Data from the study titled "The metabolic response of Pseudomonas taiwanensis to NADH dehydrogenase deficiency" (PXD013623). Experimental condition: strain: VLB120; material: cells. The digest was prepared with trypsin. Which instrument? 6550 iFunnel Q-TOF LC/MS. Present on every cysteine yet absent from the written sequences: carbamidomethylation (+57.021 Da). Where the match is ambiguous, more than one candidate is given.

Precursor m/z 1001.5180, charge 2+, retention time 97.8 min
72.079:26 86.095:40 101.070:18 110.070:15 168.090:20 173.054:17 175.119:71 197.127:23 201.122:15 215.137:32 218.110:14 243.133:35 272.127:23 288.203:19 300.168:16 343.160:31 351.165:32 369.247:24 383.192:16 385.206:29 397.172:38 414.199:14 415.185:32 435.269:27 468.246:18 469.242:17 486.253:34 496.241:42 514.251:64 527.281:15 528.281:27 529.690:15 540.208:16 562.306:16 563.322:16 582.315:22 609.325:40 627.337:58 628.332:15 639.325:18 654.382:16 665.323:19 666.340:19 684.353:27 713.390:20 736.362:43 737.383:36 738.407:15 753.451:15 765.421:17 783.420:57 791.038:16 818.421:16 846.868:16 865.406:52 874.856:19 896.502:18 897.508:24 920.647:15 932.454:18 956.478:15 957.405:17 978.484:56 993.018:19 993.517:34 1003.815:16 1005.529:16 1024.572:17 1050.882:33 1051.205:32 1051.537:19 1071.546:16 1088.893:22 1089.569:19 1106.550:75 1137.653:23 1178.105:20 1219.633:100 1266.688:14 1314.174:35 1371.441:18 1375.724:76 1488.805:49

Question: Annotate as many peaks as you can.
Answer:
ion	m/z
y1	175.119
y2	288.203
y3	435.269
y5	665.323
y6	736.362
y7	865.406
y8	978.484
y9	1106.550
y10	1219.633
y12	1375.724
y13	1488.805
b2	243.133
b4	415.185
b5	514.251
b6	627.337
b7	684.353
b8	783.420
b9	896.502
b10	1024.572
b11	1137.653
b12	1266.688
b4-H2O	397.172
b5-H2O	496.241
b6-H2O	609.325
b7-H2O	666.340
b8-H2O	765.421
a2	215.137
a5	486.253
precursor-NH3(2+)	993.018
int(GD)	173.054
int(VLGV)	369.247
int(LGDV)	385.206
imm(V)	72.079
imm(L/I)	86.095
imm(Q)	101.070
precursor-NH3(2+)+i	993.517

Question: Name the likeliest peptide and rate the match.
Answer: {"ELGDVLGVLQLEADDFLR": "99%"}

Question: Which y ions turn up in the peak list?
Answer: y1, y2, y3, y5, y6, y7, y8, y9, y10, y12 and y13.

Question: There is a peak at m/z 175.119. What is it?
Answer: What appears at m/z 175.119 is y1, namely the last residue (R), charge 1+.

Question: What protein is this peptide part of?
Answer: Cysteine--tRNA ligase (cysS, A0ABR6V418), residues 385 to 402.